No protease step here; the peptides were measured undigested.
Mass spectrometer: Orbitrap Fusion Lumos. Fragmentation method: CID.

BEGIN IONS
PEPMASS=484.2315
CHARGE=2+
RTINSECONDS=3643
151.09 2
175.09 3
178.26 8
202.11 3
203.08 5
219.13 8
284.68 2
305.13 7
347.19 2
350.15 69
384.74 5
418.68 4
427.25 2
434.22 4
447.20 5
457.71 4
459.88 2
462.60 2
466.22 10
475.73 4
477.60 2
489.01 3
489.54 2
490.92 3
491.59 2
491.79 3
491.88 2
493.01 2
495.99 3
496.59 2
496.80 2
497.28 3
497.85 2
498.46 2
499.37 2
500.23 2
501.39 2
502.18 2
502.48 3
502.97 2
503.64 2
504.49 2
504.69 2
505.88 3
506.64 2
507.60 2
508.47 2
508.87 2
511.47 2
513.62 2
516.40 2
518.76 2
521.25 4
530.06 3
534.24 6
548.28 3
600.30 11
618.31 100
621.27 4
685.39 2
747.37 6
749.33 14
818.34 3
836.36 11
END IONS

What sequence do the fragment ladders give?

Precursor at m/z 484.2315 and 2+, hence neutral mass 966.448 Da.

y series from the C-terminal end, starting value H2O + H+ (19.018):
y2 219.13: +200.11 = perhaps L/I + S, or T + V (order unknown)
y3 347.19: +128.06 = Q
y4 434.22: +87.03 = S
y5 521.25: +87.03 = S
y6 618.31: +97.06 = P
MH+ minus the last y ion: 349.15 = perhaps W + Y (order unknown)

b ladder (N-terminus first), start = proton (1.007):
b2 203.08: +202.07 = perhaps A + M, or C + V, or D + S (order unknown)
b3 350.15: +147.07 = F
b4 447.20: +97.05 = P
b5 534.24: +87.04 = S
b6 621.27: +87.03 = S
b7 749.33: +128.06 = Q
b8 836.36: +87.03 = S
What is left from the last b ion to MH+ less water: 113.09 = L/I

Reading, N- to C-terminus: <202.07>FPSSQSL (unresolved stretches are given as masses). Any L could be I.

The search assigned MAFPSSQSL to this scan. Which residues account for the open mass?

The gap of 202.07 is MA, calculated 202.078.
Whole peptide: calculated 966.448 Da, measured 966.448.

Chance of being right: 99%
Peaks accounted for: a2 at 175.09; b2 at 203.08; y2 at 219.13; y3 at 347.19; b3 at 350.15; y4 at 434.22; b4 at 447.20; y5 at 521.25; b5 at 534.24; y6-H2O at 600.30; y6 at 618.31; b6 at 621.27; y7-H2O at 747.37; b7 at 749.33; b8-H2O at 818.34; b8 at 836.36